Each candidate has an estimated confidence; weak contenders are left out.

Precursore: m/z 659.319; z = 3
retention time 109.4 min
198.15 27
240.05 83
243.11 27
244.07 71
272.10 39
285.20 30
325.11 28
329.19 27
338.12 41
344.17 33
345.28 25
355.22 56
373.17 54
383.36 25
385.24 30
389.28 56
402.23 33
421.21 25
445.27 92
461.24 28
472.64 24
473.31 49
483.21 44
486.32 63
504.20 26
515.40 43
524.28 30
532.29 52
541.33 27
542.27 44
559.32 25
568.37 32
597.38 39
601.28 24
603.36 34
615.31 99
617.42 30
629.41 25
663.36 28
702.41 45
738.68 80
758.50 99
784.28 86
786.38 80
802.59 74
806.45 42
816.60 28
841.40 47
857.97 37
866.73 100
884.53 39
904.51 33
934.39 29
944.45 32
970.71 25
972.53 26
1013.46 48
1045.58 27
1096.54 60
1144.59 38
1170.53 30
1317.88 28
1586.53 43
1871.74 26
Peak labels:
244.07 → b3
355.22 → b4-H2O
373.17 → b4
383.36 → b7++
389.28 → y3
421.21 → y7++
483.21 → b5-H2O
504.20 → y4
559.32 → b10-H2O++
568.37 → b10++
617.42 → y5
738.68 → y12++
802.59 → y13++
841.40 → y7
866.73 → y14++
970.71 → y8
Call: DGAEQYTLQESHIDLEK
Posterior probability: 99%
Next best: none
Modifications: none | Calculated mass: 1974.9171 Da | Cleavages seen: 9 of 16 | Protein match: DnaJ domain family protein (CGC20_32150, A0A3S7X139) | Protein positions: 356-372 | Protein's organism: Leishmania donovani | Residues whose order the peaks leave open: D1-A3, Y6-T7, L8-Q9, S11-H12, L15-K17

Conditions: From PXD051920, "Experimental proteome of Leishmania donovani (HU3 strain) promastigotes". Organism of origin: Leishmania donovani. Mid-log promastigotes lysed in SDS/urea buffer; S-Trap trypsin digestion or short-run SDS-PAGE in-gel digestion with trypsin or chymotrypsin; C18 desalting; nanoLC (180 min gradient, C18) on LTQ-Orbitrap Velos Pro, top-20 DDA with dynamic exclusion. Conditions of this sample: strain: HU3; material: promastigote cells; time: mid-logarithmic growth phase; medium: RPMI with 10% fetal bovine serum and hemin. The protein sample was treated with trypsin for digestion. Spectra from LTQ Orbitrap Velos. Fragments were measured at unit resolution, so match them within 0.5 m/z.